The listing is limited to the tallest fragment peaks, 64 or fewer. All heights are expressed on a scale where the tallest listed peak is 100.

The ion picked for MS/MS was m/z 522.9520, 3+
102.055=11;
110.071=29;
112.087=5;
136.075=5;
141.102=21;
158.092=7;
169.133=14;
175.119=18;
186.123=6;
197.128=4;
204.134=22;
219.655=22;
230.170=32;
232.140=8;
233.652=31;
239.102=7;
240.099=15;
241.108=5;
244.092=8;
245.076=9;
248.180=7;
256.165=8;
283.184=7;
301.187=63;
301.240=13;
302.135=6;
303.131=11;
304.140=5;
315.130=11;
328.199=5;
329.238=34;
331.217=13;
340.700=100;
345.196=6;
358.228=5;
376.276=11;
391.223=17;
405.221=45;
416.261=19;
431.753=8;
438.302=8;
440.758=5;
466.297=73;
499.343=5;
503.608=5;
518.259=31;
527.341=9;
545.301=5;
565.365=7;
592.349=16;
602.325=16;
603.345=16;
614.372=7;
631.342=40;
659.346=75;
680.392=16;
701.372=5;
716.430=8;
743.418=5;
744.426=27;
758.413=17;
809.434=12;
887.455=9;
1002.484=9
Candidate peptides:
  (tmt)-VHVDEVGGEALGR (very high, 99%)
Mods: a TMT 6/10/11-plex tag on the N-terminus
Share of listed intensity explained: 58%
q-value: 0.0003
Protein: Hemoglobin beta (HBB, D4QBB3)
Protein positions: 17-29
Peaks accounted for: 175.119 is y1+, 232.140 is y2+, 416.261 is y4+, 545.301 is y5+, 602.325 is y6+, 659.346 is y7+, 758.413 is y8+, 887.455 is y9+, 1002.484 is y10+, 329.238 is b1+, 466.297 is b2+, 233.652 is b2++, 565.365 is b3+, 283.184 is b3++, 680.392 is b4+, 340.700 is b4++, 809.434 is b5+, 405.221 is b5++, 158.092 is y1-NH3+, 328.199 is y3-NH3+, 301.240 is a1+, 438.302 is a2+, 244.092 is internal-GGE, 245.076 is internal-DE, 315.130 is internal-GGEA, 102.055 is E immonium, 110.071 is H immonium, 112.087 is R-NH3 immonium, 230.170 is intact tag

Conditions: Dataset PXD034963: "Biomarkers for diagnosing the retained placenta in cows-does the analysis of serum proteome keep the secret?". In terms of species, the sample is from Bos taurus. Sample details: material: serum; time: 12-24 h after calving; mixed groups: retained placenta and physiologic puerperium samples plus pooled internal standard. The sample was digested using trypsin. The mass spectrometer was Q Exactive.